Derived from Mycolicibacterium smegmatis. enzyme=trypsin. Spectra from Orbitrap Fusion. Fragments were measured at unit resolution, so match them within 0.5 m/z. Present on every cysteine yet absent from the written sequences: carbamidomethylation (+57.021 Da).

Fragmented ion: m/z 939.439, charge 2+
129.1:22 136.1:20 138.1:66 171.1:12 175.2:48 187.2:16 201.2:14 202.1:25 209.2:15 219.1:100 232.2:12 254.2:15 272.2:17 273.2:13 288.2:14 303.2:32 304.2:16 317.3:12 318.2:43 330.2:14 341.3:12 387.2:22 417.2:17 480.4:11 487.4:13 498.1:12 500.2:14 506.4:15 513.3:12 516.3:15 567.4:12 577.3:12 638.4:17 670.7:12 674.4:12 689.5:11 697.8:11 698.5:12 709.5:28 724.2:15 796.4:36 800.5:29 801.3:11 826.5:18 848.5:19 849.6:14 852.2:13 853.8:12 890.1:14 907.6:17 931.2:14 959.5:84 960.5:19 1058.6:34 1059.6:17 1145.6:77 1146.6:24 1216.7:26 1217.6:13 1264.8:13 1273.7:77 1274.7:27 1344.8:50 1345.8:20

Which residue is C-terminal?
The residue is arginine (R).

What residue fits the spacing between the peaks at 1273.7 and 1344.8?
A gap of 71.1 fits alanine (A), residue mass 71.0.

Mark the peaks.
175.2 y1
317.3 y3
480.4 y4
638.4 y6
709.5 y7
796.4 y8
959.5 y9
1058.6 y10
1145.6 y11
1216.7 y12
1273.7 y13
1344.8 y14
219.1 b2
318.2 b3
201.2 b2-H2O
387.2 b4-H2O
516.3 b5-H2O
506.4 a5
577.3 a6
136.1 imm Y
960.5 y9 13C
1059.6 y10 13C
1146.6 y11 13C
1217.6 y12 13C
1274.7 y13 13C
1345.8 y14 13C

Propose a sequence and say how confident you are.
1. AM(+15.99)VSEAGASVYSASAYAAR - very high

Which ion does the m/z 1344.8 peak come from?
m/z 1344.8 corresponds to y14, i.e. the last 14 residues (AGASVYSASAYAAR), charge 1+.

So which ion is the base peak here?
m/z 219.1, ion b2, the first 2 residues (AM), charge 1+.